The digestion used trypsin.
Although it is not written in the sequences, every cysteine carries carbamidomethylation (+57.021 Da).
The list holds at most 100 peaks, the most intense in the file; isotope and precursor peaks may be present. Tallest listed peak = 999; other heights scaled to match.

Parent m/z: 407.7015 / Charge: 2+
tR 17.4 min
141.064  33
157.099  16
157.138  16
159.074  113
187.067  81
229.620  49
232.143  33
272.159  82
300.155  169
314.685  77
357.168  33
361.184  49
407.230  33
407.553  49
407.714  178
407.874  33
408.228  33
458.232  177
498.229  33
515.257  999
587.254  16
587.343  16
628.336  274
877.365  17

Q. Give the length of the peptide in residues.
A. Its length is 8 residues.

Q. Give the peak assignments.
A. 232.14 [y2+]; 361.18 [y3+]; 458.23 [y4+]; 229.62 [y4++]; 515.26 [y5+]; 628.34 [y6+]; 314.69 [y6++]; 187.07 [b2+]; 300.16 [b3+]; 357.17 [b4+]; 498.23 [y5-NH3+]; 159.07 [a2+]; 272.16 [a3+]

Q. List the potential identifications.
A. DALGPEGR, almost certain, 99%

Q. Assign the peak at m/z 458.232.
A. The m/z 458.232 peak is y4+, meaning the last 4 residues (PEGR), charge 1+.

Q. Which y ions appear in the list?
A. y2, y3, y4, y5 and y6.

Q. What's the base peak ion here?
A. The peak at m/z 515.257 is assigned to y5+, which represents the last 5 residues (GPEGR), charge 1+.